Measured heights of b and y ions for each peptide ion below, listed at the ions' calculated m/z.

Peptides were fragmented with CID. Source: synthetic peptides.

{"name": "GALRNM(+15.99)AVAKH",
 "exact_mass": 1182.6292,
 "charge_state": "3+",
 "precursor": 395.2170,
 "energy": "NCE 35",
 "mz": [129.066,142.589,156.077,199.629,227.642,242.150,263.161,284.172,330.168,336.679,355.209,365.687,415.221,454.277,471.751,512.294,514.787,525.314,528.293,659.329,730.366,829.435,900.472],
 "intensity": [14,1,32,7,9,1,5,8,11,7,34,15,5,34,20,4,2,18,100,2,6,2,11],
 "label": ["b2","y2++","y1","b4++","y4++","b3","y5++","y2","b6++","y6++","y3","b7++","b8++","y4","y8++","b5","b10++","y5","y9++","b6","b7","b8","b9"]}

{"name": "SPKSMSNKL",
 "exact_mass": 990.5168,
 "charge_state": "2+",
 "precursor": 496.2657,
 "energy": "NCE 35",
 "mz": [185.092,260.197,313.187,374.240,400.219,404.223,430.718,452.750,461.272,531.260,592.312,618.292,679.344,732.334,807.439,860.429],
 "intensity": [7,6,16,3,5,100,34,17,9,15,6,11,38,23,7,6],
 "label": ["b2","y2","b3","y3","b4","y7++","b8++","y8++","y4","b5","y5","b6","y6","b7","y7","b8"]}

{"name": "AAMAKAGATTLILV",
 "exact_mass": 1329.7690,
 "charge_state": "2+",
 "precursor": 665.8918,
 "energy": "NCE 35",
 "mz": [231.170,274.122,344.254,345.159,387.202,437.726,457.338,473.254,493.816,494.268,529.334,544.291,550.810,558.386,594.855,601.313,607.352,630.373,659.434,672.350,730.471,773.397,787.492,858.529,874.445,986.624,987.529,1057.662,1100.613,1213.697],
 "intensity": [8,2,4,4,2,1,5,9,5,20,6,8,100,9,10,9,94,6,1,5,3,8,12,5,4,3,23,2,38,1],
 "label": ["y2","b3","y3","b4","b9++","b10++","y4","b5","y10++","b11++","y11++","b6","b12++","y5","y12++","b7","b13++","y13++","y6","b8","y7","b9","y8","y9","b10","y10","b11","y11","b12","b13"]}

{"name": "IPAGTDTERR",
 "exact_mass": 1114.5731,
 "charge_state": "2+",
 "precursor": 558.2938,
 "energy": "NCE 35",
 "mz": [175.119,211.144,282.181,331.220,339.203,389.196,417.707,440.250,453.225,460.263,471.238,501.752,561.310,656.325,676.337,777.385,785.368,834.406,905.444,941.469,1002.496],
 "intensity": [41,7,8,60,4,2,23,5,51,8,8,100,3,15,8,2,37,6,9,28,3],
 "label": ["y1","b2","b3","y2","b4","y6++","y7++","b5","y8++","y3","b9++","y9++","y4","b7","y5","y6","b8","y7","y8","b9","y9"]}

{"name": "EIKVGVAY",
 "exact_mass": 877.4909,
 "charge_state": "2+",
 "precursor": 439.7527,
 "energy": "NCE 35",
 "mz": [182.081,243.134,253.118,349.216,352.187,409.208,508.277,626.387,636.372,697.424],
 "intensity": [84,3,100,1,1,14,10,2,15,7],
 "label": ["y1","b2","y2","b7++","y3","y4","y5","b6","y6","b7"]}

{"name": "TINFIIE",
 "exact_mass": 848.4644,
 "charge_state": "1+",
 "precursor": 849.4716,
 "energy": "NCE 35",
 "mz": [329.182,374.229,476.250,521.297,589.334,635.340,702.419],
 "intensity": [10,3,46,4,100,11,76],
 "label": ["b3","y3","b4","y4","b5","y5","b6"]}

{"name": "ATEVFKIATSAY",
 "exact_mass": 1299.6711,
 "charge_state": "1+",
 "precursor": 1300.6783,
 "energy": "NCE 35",
 "mz": [401.203,512.235,548.271,625.319,676.366,753.414,789.451,860.488,900.483,961.535,999.551,1048.567,1119.604,1128.594],
 "intensity": [5,5,16,1,16,14,98,61,15,44,8,51,100,3],
 "label": ["b4","y5","b5","y6","b6","y7","b7","b8","y8","b9","y9","b10","b11","y10"]}

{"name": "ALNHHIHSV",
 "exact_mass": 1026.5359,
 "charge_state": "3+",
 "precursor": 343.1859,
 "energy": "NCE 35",
 "mz": [118.086,185.128,205.118,287.148,296.664,299.171,365.193,412.220,422.215,455.736,478.757,592.320,686.373],
 "intensity": [3,15,10,9,6,2,5,20,100,33,40,3,1],
 "label": ["y1","b2","y2","b5++","y5++","b3","y6++","b7++","y7++","b8++","y8++","y5","b6"]}

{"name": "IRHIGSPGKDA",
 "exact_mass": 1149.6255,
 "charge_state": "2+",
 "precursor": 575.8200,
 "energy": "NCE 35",
 "mz": [270.192,333.177,381.224,390.198,407.251,409.735,473.783,487.251,519.278,520.335,531.296,631.305,664.389,744.389,761.442,818.463,881.448,946.558],
 "intensity": [8,5,3,4,6,6,59,38,5,32,100,19,44,6,2,17,9,2],
 "label": ["b2","y3","b7++","y4","b3","b8++","b9++","y5","y10++","b4","b10++","y7","b6","y8","b7","b8","y9","b9"]}

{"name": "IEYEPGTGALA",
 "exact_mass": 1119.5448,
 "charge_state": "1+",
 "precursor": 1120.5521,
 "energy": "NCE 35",
 "mz": [406.197,586.320,689.314,715.362,790.362,847.383,878.425,918.420,1031.504],
 "intensity": [1,99,2,8,13,10,10,49,100],
 "label": ["b3","y7","b6","y8","b7","b8","y9","b9","b10"]}

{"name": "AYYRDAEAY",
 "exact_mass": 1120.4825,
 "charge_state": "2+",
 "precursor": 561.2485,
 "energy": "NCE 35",
 "mz": [182.081,235.108,253.118,382.161,398.171,435.193,444.198,453.198,470.712,525.730,554.272,669.299,724.326,740.336,869.379,887.389,940.416],
 "intensity": [29,6,27,4,2,6,1,1,42,2,5,2,6,13,60,22,100],
 "label": ["y1","b2","y2","y3","b3","b7++","y7++","y4","b8++","y8++","b4","b5","y6","b6","b7","y7","b8"]}